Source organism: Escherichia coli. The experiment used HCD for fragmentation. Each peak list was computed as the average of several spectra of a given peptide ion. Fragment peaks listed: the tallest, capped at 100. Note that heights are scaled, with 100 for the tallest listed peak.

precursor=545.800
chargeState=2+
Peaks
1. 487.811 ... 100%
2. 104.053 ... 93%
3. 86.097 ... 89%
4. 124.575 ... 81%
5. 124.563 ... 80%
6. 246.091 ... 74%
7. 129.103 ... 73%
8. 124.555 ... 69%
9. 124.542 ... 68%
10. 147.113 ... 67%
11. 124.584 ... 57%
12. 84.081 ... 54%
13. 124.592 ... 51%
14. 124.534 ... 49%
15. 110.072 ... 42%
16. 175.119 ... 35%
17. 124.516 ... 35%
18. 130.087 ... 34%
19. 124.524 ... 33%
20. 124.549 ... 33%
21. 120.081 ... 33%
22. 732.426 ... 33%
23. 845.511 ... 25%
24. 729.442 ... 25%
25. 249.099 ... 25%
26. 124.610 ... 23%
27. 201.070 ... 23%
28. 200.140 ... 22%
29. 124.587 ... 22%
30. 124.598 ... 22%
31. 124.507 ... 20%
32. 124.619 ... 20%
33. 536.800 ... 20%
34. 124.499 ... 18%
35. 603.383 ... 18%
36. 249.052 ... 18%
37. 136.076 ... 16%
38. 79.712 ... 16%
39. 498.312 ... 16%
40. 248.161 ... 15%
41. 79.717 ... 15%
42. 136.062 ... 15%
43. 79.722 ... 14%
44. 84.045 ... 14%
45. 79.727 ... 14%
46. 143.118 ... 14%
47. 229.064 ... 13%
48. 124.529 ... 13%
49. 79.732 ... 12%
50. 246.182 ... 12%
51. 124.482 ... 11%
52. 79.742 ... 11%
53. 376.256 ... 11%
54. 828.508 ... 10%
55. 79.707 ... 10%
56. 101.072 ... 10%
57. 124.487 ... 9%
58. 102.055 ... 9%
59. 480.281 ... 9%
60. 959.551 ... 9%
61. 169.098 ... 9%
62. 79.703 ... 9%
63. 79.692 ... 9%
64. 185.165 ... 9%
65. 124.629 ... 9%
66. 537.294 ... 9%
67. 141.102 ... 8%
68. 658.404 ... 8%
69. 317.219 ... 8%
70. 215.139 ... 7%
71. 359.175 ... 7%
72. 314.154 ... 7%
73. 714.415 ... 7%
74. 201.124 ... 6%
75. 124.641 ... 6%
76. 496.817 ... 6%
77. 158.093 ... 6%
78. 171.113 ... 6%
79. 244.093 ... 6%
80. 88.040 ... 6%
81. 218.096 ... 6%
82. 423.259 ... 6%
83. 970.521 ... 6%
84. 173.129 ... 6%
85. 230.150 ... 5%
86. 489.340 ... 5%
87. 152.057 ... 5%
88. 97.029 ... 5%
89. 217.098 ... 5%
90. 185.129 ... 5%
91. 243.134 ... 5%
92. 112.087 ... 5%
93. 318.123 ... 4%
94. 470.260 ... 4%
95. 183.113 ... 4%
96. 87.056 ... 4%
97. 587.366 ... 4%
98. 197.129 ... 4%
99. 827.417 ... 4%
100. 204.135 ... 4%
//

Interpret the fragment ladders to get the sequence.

The neutral mass of the precursor (m/z 545.800, 2+) is 1089.585 Da.

y ions: C-terminus first, starting mass water plus a proton (19.018):
y1 147.113: +128.095 = K
y2 248.161: +101.048 = T
y3 376.256: +128.095 = K
y4 489.340: +113.084 = L/I
y5 603.383: +114.043 = N
y6 732.426: +129.043 = E
y7 845.511: +113.085 = L/I
y8 959.551: +114.040 = N
Subtract the last y ion from the whole peptide (MH+): 131.04 = M

b ions in order from the N-terminus, measured from a proton (1.007):
b2 246.091: +245.084 = maybe M + N; order not shown
b3 359.175: +113.084 = L/I

Match = MNIENLKTK, mass (calc.) = 1089.585 Da. The ladders do not distinguish L from I.

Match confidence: high, 99%
Annotation:
| m/z | ion |
|---|---|
| 147.113 | y1 |
| 248.161 | y2 |
| 376.256 | y3 |
| 489.340 | y4 |
| 603.383 | y5 |
| 732.426 | y6 |
| 845.511 | y7 |
| 423.259 | y7 2+ |
| 959.551 | y8 |
| 480.281 | y8 2+ |
| 246.091 | b2 |
| 359.175 | b3 |
| 129.103 | y1-H2O |
| 130.087 | y1-NH3 |
| 230.150 | y2-H2O |
| 714.415 | y6-H2O |
| 229.064 | b2-NH3 |
| 218.096 | a2 |
| 536.800 | p-H2O 2+ |
| 470.260 | internal-IENL |
| 84.045 | immonium E-H2O |
| 84.081 | immonium K-NH3 |
| 86.097 | immonium L/I |
| 87.056 | immonium N |
| 102.055 | immonium E |
| 104.053 | immonium M |
| 537.294 | p-H2O 2+ iso1 |